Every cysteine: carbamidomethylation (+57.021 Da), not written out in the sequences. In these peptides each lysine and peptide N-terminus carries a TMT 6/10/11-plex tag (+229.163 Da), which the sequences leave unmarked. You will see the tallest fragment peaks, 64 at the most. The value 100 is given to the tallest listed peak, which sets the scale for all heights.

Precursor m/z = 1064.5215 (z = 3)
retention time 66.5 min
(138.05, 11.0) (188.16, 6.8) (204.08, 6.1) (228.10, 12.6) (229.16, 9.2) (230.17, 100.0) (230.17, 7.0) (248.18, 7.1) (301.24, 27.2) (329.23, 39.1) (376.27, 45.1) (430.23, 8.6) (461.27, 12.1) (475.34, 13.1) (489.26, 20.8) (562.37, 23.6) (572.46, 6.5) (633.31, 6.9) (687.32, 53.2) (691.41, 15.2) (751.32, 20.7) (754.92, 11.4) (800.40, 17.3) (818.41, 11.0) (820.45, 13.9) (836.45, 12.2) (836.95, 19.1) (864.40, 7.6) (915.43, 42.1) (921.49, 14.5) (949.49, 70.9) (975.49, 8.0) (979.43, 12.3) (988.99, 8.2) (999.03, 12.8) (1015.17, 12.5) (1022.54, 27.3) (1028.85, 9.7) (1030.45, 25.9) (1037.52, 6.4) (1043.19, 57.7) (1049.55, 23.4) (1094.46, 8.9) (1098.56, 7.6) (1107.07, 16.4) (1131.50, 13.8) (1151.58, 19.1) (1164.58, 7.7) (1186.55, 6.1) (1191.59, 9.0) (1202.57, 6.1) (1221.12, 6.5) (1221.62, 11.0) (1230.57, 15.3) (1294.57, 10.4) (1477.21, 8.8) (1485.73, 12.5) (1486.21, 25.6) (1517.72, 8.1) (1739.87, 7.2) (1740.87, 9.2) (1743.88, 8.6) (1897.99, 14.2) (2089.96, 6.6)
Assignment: VCM(+15.99)DLN(+0.98)DTVPEYKETTEESVK, confident, 99%
Mods: oxidation on M3 and deamidation on N6
Elemental formula: C128[13C]12H226N27[15N]3O49S2
Backbone bonds with an ion: 18 of 20
Measured neutral mass: 3190.543 Da
Order taken from the database: M3-D4, P10-E11
Marked peaks: y1 = 376.27, y2 = 475.34, y3 = 562.37, y4 = 691.41, y5 = 820.45, y6 = 921.49, y7 = 1022.54, y8 = 1151.58, y9++ = 754.92, y10++ = 836.45, y12 = 1897.99, y12++ = 949.49, y13++ = 999.03, y14++ = 1049.55, y15++ = 1107.07, y16++ = 1164.58, y17++ = 1221.12, b1 = 329.23, b2 = 489.26, b4 = 751.32, b5 = 864.40, b6 = 979.43, b7 = 1094.46, b9 = 1294.57, b16++ = 1186.55, b4-CH4SO = 687.32, b5-CH4SO = 800.40, b6-CH4SO = 915.43, b7-CH4SO = 1030.45, b8-CH4SO = 1131.50, b9-CH4SO = 1230.57, a1 = 301.24, a2 = 461.27, precursor-CH4SO+++ = 1043.19, cleaved tag = 230.17, y10++ isotope = 836.95, y17++ isotope = 1221.62

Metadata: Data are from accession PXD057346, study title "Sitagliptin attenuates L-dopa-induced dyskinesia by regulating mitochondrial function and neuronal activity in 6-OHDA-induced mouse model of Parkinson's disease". organism=Mus musculus. The study tests whether sitagliptin, an antidiabetic drug, reduces L-dopa-induced dyskinesia in a mouse model of Parkinson's disease made by unilateral 6-OHDA lesion. Lesioned mice received L-dopa with vehicle or with sitagliptin for 11 days, and striatal proteomes were compared by TMT 11-plex labelling with high-pH fractionation. Conditions of this sample: run type: fraction series; material: striatum; mixed conditions: vehicle + L-dopa and sitagliptin + L-dopa; fraction: fraction 01. Digested with trypsin. Which instrument and fragmentation? Orbitrap Exploris 240 and HCD.